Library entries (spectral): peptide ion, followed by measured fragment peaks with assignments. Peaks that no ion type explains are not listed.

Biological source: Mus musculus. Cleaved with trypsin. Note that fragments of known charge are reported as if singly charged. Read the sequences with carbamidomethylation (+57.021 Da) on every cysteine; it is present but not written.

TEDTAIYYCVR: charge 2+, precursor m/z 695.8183
{102.055, 6.8} <immonium E>
{136.076, 15.6} <immonium Y>
{173.092, 5.3} <internal-TA>
{175.119, 21.2} <y1>
{199.071, 4.6} <internal-DT-18>
{203.102, 47.0} <a2>
{217.082, 8.6} <internal-DT>
{231.097, 32.4} <b2>
{328.113, 9.0} <b3-18>
{346.125, 21.3} <b3>
{429.160, 6.5} <b4-18>
{434.217, 9.0} <y3>
{447.170, 6.8} <b4>
{500.199, 10.0} <b5-18>
{518.206, 9.1} <b5>
{597.280, 33.3} <y4>
{760.345, 100.0} <y5>
{873.429, 82.7} <y6>
{944.467, 47.6} <y7>
{1045.514, 35.0} <y8>
{1160.540, 64.8} <y9>
Confidence: 0.99